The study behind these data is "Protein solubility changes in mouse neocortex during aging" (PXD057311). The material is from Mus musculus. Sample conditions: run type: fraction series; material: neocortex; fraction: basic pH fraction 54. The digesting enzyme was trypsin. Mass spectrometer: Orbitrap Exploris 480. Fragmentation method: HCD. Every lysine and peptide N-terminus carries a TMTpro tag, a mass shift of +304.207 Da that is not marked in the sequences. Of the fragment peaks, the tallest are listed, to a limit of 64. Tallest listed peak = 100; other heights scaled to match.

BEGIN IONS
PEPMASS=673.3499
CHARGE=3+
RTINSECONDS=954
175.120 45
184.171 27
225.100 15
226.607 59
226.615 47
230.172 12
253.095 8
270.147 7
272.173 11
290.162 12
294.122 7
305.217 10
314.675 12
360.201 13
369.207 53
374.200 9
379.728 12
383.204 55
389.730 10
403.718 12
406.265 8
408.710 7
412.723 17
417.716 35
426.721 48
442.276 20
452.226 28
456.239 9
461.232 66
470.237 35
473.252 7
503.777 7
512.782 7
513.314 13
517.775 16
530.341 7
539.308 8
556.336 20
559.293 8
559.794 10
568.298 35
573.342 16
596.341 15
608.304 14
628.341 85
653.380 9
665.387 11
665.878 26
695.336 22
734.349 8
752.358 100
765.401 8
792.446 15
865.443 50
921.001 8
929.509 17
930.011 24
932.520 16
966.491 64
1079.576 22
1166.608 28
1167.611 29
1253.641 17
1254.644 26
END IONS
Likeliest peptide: HADHSSLTLGSGSSTTR
Certainty: 99%
Mods: only the fixed ones; Theoretical neutral mass: 2017.0149 Da; Precursor error: +6.4 ppm; Explained intensity: 59%; Bonds covered: 12 of 16; Order taken from the database: G12-T16
Fragment ions: y1 = 175.120, HS internal = 225.100, DH internal = 253.095, tag ion = 305.217, b3++ = 314.675, b4-H2O++ = 374.200, b4++ = 383.204, b5-H2O++ = 417.716, b5++ = 426.721, b1 = 442.276, b6-H2O++ = 461.232, b6++ = 470.237, b2 = 513.314, b7-H2O++ = 517.775, b8-H2O++ = 568.298, y6 = 608.304, b3 = 628.341, y7 = 695.336, y8-H2O = 734.349, y8 = 752.358, b4 = 765.401, y9 = 865.443, y10 = 966.491, y11 = 1079.576, y12 = 1166.608, y12 iso1 = 1167.611, y13 = 1253.641